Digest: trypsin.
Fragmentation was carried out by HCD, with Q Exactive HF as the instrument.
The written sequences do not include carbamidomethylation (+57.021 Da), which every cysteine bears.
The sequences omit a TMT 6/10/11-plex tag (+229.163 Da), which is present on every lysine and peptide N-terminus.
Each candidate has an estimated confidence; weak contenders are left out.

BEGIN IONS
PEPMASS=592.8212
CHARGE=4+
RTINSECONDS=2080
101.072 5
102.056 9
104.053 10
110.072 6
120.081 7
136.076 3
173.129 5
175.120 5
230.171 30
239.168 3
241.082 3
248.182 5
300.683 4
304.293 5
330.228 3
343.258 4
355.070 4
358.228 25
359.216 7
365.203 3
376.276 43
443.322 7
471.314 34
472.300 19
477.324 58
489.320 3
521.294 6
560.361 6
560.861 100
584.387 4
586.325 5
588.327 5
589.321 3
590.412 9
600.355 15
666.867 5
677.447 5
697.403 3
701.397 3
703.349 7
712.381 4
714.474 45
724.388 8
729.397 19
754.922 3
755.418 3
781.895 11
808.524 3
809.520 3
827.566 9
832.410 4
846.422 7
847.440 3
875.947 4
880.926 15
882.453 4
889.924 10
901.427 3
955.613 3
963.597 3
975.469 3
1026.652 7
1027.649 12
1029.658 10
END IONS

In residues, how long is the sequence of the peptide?
14 residues long.

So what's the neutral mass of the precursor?
Result 2367.256 Da; calc: (m/z − 1.00728) × 4.

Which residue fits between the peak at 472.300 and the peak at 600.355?
The spacing of 128.055 matches glutamine (Q), whose residue mass is 128.059.

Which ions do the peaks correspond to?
{"y1": 376.276, "y2": 477.324, "y2++": 239.168, "y3": 590.412, "y4": 677.447, "y8++": 697.403, "y9++": 754.922, "b1": 359.216, "b2": 472.300, "b3": 600.355, "b4": 729.397, "b6": 975.469, "b7++": 666.867, "b8++": 724.388, "b9++": 781.895, "b10++": 846.422, "b11++": 889.924, "y11-H2O++": 875.947, "b4-NH3": 712.381, "b11-H2O++": 880.926, "precursor-H2O++++": 588.327, "DKDD internal": 703.349, "Q immonium": 101.072, "E immonium": 102.056, "M immonium": 104.053, "whole tag": 230.171, "y9++ iso1": 755.418}

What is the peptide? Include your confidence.
1) ELQEMDKDDESLTK, probability 0.99

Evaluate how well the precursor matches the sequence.
The m/z calculates to 592.8185, so the error is +4.6 ppm.